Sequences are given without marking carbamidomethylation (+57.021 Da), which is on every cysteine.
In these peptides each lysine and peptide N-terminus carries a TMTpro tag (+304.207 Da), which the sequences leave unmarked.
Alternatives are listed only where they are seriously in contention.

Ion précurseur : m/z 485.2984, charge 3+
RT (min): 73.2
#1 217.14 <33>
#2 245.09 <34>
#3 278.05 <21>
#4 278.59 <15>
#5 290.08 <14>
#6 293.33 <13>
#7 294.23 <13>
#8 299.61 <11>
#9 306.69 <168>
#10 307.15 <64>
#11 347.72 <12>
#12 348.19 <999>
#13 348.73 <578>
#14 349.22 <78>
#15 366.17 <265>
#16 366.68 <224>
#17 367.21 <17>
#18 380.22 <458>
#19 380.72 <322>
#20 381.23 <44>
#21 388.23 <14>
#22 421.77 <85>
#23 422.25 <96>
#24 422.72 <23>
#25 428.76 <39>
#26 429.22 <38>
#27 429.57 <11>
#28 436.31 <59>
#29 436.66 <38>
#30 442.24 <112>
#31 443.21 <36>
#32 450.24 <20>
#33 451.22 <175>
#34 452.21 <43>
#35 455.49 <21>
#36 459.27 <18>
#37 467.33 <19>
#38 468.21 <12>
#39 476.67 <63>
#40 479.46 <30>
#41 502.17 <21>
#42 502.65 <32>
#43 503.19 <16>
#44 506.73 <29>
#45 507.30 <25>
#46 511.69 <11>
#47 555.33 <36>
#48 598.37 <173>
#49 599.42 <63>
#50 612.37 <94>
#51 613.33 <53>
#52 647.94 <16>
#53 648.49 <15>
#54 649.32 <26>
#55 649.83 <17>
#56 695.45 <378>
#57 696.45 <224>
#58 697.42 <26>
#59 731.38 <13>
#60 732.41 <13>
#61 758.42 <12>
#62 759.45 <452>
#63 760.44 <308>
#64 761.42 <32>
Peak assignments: y1 (451.22); y2 (598.37); y3 (695.45); y3^2 (348.19); y4^2 (422.25); y6^2 (506.73); b1 (442.24); b2 (555.33); b3 (612.37); b3^2 (306.69); b4 (759.45); b4^2 (380.22); b5^2 (428.76); b1 13C (443.21); y1 13C (452.21); y2 13C (599.42); y3 13C (696.45)
Top candidate: HLGFPFK
Confidence in the match: 99%
Other possibilities: nothing close
Elemental formula: C59[13C]14H110N12[15N]4O14; Calculated monoisotopic mass: 1452.8739 Da; Precursor mass error: -0.3 ppm; Protein match: Large ribosomal subunit protein uL5 (rplE, A0ABY3WDW5); Residues: 177-183; Order not fixed by the main ion series: none

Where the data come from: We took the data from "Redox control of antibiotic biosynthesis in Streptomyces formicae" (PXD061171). Taxon: Streptomyces formicae. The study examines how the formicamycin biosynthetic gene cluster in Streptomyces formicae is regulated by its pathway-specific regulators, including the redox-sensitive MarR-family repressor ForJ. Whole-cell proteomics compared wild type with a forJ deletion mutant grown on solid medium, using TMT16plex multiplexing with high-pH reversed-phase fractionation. Conditions of this sample: material: whole-cell biomass; medium: SFM agar; time: 5 days growth. Proteolytic enzyme: trypsin. Which instrument and fragmentation? Orbitrap Eclipse and CID. Low-resolution MS/MS; allow 0.5 m/z on fragment masses.